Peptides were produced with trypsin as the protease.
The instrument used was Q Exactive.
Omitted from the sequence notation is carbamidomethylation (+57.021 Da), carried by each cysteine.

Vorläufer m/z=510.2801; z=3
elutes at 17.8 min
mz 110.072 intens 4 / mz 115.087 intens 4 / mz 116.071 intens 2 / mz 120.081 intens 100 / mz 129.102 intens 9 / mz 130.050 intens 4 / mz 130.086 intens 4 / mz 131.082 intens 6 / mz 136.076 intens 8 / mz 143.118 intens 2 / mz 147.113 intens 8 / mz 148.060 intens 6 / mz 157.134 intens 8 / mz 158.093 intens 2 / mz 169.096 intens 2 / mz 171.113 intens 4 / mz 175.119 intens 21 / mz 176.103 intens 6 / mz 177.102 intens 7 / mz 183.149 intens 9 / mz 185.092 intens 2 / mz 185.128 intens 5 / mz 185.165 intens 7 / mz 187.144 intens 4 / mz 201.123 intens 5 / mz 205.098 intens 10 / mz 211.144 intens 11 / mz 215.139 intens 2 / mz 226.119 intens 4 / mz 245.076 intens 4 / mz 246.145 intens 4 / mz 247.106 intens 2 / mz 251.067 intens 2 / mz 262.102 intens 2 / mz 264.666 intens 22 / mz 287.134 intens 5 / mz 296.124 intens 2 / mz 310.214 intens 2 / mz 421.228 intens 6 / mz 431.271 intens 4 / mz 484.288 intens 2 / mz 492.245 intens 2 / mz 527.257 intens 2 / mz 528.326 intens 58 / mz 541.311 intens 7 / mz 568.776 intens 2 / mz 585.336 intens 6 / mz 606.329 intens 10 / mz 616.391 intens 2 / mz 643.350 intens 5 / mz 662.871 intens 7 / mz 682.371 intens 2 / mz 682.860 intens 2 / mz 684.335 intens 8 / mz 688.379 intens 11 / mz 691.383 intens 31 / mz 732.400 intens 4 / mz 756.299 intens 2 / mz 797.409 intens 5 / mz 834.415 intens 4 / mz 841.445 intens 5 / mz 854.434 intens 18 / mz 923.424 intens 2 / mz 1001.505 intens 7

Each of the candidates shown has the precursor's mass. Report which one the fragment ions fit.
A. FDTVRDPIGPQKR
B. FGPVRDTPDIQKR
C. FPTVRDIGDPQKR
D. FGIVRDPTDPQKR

FGIVRDPTDPQKR, choice D.

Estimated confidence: very high
Matched peaks:
120.081,imm F
528.326,y4
691.383,y12 2+
264.666,y4 2+
175.119,y1
688.379,b6
205.098,b2
606.329,y10 2+
662.871,y11 2+
177.102,a2
1001.505,b9
421.228,y7 2+
841.445,y7
643.350,y5
171.113,GI internal
431.271,y3
226.119,PQ internal
682.371,y12-H2O 2+
158.093,y1-NH3
682.860,y12-NH3 2+
143.118,GI-CO internal
492.245,b9-H2O 2+
484.288,IVRD internal